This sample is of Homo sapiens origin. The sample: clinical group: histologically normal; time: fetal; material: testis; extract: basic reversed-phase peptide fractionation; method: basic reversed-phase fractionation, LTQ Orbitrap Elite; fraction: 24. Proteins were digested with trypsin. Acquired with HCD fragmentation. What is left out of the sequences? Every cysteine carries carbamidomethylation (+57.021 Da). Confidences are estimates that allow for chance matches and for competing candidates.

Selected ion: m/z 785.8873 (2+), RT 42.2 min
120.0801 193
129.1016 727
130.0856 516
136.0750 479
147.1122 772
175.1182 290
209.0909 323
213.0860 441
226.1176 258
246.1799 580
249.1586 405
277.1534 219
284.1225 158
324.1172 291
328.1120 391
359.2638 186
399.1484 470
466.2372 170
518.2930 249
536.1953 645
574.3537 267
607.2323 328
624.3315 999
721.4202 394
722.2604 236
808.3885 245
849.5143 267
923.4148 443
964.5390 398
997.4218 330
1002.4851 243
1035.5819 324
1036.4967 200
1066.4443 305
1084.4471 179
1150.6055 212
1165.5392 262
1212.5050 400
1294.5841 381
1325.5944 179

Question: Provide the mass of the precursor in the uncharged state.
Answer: M = (m/z − 1.00728) × 2 = 1569.760 Da.

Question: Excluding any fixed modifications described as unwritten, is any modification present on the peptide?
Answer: Yes, the peptide is modified: cyclisation to pyroglutamate on the N-terminus.

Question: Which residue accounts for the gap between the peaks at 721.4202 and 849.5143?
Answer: The gap comes to 128.0941. The residue that fits is lysine (K), residue mass 128.0950.

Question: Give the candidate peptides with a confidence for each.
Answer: [Gln->pyro-Glu]-QPDPDADKFSQLVK (near certain)

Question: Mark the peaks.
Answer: 147.11 (y_1) | 246.18 (y_2) | 359.26 (y_3) | 574.35 (y_5) | 721.42 (y_6) | 849.51 (y_7) | 964.54 (y_8) | 1035.58 (y_9) | 518.29 (y_9²⁺) | 1150.61 (y_10) | 624.33 (y_11²⁺) | 209.09 (b_2) | 324.12 (b_3) | 536.20 (b_5) | 607.23 (b_6) | 722.26 (b_7) | 997.42 (b_9) | 1084.45 (b_10) | 1212.51 (b_11) | 1325.59 (b_12) | 129.10 (y_1-H2O) | 130.09 (y_1-NH3) | 1066.44 (b_10-H2O) | 213.09 (internal-PD) | 284.12 (internal-PDA) | 328.11 (internal-DPD) | 399.15 (internal-DPDA) | 120.08 (imm. F)

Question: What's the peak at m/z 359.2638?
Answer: m/z 359.2638 is y_3: the last 3 residues (LVK), charge 1+.

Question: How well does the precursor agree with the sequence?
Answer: Theoretical m/z 785.8910; mass error -4.7 ppm.

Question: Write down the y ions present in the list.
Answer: y1, y2, y3, y5, y6, y7, y8, y9, y10 and y11.